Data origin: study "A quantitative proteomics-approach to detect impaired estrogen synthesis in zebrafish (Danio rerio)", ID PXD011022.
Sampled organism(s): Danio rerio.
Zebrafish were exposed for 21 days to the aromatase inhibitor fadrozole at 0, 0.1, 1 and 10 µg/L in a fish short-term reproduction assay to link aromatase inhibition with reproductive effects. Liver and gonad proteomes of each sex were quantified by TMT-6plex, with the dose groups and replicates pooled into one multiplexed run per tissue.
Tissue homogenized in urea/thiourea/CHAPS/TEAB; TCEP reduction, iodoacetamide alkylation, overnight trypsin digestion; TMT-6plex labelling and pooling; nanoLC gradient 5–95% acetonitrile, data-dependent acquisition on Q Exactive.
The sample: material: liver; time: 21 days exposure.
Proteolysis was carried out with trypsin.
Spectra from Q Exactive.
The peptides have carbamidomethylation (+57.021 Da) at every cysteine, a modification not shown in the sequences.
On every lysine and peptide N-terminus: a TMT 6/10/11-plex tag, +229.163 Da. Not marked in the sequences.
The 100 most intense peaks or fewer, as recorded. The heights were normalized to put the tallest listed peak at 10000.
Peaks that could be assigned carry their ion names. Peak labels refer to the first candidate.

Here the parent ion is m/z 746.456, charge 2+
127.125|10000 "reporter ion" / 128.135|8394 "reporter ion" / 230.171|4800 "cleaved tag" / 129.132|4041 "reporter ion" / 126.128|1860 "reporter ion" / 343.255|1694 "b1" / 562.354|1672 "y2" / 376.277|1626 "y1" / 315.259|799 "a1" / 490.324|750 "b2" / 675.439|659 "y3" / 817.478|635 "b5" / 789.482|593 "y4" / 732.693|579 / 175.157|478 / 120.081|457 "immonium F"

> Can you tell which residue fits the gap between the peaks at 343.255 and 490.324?
The gap comes to 147.069. The residue that fits is phenylalanine (F), residue mass 147.068.

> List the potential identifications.
IFNVNIWK [99%]

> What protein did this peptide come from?
Monocarboxylate transporter 10 (slc16a10, A1L1W9), residues 274 to 281.

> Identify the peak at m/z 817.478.
m/z 817.478 = b5; the first 5 residues (IFNVN), charge 1+.

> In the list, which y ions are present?
y1, y2, y3 and y4.

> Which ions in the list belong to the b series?
b1, b2 and b5.